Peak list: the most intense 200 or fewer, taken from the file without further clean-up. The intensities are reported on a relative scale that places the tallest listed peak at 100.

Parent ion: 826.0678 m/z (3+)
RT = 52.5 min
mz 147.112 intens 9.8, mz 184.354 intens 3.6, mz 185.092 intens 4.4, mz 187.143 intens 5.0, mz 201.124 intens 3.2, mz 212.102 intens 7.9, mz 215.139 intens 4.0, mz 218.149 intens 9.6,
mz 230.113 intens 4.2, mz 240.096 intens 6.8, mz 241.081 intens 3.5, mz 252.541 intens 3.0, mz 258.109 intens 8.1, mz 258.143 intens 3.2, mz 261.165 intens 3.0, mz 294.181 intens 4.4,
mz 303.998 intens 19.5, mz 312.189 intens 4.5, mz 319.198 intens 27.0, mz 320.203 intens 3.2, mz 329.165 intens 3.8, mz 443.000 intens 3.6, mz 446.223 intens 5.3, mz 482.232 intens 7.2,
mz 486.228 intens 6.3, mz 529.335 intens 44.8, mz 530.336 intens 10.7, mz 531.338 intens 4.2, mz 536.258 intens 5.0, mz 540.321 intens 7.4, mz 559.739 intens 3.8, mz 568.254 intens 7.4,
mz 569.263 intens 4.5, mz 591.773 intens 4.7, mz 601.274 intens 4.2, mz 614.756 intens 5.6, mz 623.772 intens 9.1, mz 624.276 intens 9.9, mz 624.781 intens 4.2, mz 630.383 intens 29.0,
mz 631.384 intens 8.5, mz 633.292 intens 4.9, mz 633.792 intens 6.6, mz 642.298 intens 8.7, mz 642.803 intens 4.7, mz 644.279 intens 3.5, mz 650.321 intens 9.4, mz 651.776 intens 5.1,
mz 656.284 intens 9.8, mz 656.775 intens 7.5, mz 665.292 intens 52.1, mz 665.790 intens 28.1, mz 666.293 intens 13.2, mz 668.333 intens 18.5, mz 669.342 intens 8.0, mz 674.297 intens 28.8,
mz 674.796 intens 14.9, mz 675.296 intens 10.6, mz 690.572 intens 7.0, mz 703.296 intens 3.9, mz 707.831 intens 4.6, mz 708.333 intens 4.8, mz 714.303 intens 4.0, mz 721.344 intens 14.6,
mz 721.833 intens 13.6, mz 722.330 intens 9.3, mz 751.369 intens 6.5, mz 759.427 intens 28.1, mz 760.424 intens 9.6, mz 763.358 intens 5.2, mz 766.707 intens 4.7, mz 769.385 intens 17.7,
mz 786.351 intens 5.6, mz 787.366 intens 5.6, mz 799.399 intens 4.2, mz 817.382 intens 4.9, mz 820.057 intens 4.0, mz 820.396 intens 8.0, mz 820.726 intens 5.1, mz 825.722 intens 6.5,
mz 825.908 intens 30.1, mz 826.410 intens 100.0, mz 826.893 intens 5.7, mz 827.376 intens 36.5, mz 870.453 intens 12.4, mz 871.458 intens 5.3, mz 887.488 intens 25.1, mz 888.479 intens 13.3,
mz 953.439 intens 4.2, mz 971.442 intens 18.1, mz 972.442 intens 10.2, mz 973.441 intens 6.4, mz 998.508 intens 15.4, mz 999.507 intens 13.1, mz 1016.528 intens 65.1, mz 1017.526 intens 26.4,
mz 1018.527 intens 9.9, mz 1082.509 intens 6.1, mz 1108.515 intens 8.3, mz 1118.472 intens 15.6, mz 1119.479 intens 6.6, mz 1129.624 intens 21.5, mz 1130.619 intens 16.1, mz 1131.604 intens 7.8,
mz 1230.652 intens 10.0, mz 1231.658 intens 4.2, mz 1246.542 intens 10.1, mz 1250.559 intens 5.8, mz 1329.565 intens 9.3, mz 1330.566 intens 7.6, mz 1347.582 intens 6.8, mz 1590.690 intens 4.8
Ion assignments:
147.11 → y1 +K
218.15 → y2 +A
319.20 → y3 +T
529.34 → y5 +PI
630.38 → y6 +T
759.43 → y7 +E
887.49 → y8 +Q
1016.53 → y9 +E
1129.62 → y10 +I
1230.65 → y11 +T
258.14 → b3 +SGI
482.23 → b5 +SH
668.33 → b7 +SV
769.39 → b8 +T
971.44 → b10 +SD
486.23 → b10^2
1118.47 → b11 +M(ox)
559.74 → b11^2
1246.54 → b12 +Q
623.77 → b12^2
1347.58 → b13 +T
674.30 → b13^2
201.12 → y2-NH3
870.45 → y8-NH3
998.51 → y9-H2O
650.32 → b7-H2O
751.37 → b8-H2O
953.44 → b10-H2O
614.76 → b12-H2O^2
1329.57 → b13-H2O
665.29 → b13-H2O^2
721.83 → b14-H2O^2
786.35 → b15-H2O^2
820.06 → precursor-H2O^3
820.40 → precursor-NH3^3
187.14 → internal TI-CO
212.10 → internal QT-H2O
215.14 → internal TI
230.11 → internal QT
240.10 → internal EQ-H2O
258.11 → internal EQ
320.20 → y3+i
530.34 → y5+i
531.34 → y5+2i
624.28 → b12^2+i
624.78 → b12^2+2i
631.38 → y6+i
665.79 → b13-H2O^2+i
666.29 → b13-H2O^2+2i
669.34 → b7+i
674.80 → b13^2+i
675.30 → b13^2+2i
722.33 → b14-H2O^2+i
760.42 → y7+i
820.73 → precursor-NH3^3+i
871.46 → y8-NH3+i
972.44 → b10+i
973.44 → b10+2i
999.51 → y9-H2O+i
1017.53 → y9+i
1018.53 → y9+2i
1119.48 → b11+i
1130.62 → y10+i
1231.66 → y11+i
1330.57 → b13-H2O+i
ID: SGISHSVTSDM(ox)QTIEQETPITAK
Confidence: 0.99
Modified residues: oxidation on M11; Theoretical neutral mass: 2475.1799 Da; Mass error: +0.7 ppm; Bonds covered: 16 of 22; Source protein: ADP-ribosylation factor GTPase-activating protein 3 (ARFGAP3, Q17R07); Protein positions: 315-337; Species: Bos taurus; Observed mass: 2475.182 Da; Order not fixed by the main ion series: S1-I3, S4-H5, S6-V7, S9-D10, P19-I20

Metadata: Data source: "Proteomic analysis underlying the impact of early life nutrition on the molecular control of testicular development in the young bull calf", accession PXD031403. The analysed material came from Bos taurus. Testis tissue homogenized, digested with PreOmics iST kit; label-free DDA on Q Exactive HF-X with M-Class UPLC, C18 column, 85 min gradient. Conditions of this sample: material: testes parenchyma. Proteins were subjected to digestion with trypsin. Fragmented by HCD.